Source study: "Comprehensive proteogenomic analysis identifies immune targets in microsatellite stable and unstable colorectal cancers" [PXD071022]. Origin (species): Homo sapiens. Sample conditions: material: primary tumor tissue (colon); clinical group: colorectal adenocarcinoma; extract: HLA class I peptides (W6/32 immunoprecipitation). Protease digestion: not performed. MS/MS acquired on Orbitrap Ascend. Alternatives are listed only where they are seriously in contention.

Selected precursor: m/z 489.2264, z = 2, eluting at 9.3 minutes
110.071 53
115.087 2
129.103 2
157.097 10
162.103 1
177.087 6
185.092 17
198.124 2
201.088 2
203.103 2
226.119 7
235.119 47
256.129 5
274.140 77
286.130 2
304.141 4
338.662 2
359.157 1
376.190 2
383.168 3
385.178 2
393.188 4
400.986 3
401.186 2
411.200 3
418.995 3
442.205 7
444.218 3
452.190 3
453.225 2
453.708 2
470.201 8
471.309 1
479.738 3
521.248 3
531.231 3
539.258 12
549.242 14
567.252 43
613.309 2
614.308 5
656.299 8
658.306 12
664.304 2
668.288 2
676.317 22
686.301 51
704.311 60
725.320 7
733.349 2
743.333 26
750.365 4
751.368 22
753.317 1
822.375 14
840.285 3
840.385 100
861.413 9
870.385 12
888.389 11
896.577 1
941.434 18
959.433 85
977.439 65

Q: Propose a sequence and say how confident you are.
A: {"HPSSSAHPSA": "99%"}

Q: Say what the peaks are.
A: 110.071 (H immonium), 157.097 (internal-PS-CO), 177.087 (y2), 185.092 (internal-PS), 235.119 (b2), 256.129 (y3-H2O), 274.140 (y3), 304.141 (b3-H2O), 359.157 (internal-PSSS), 383.168 (internal-SSAH), 393.188 (y4-H2O), 401.186 (b8^2), 411.200 (y4), 539.258 (a6), 549.242 (b6-H2O), 567.252 (b6), 656.299 (y7), 676.317 (a7), 686.301 (b7-H2O), 704.311 (b7), 725.320 (y8-H2O), 743.333 (y8), 822.375 (y9-H2O), 840.385 (y9), 870.385 (b9-H2O), 888.389 (b9), 977.439 (precursor)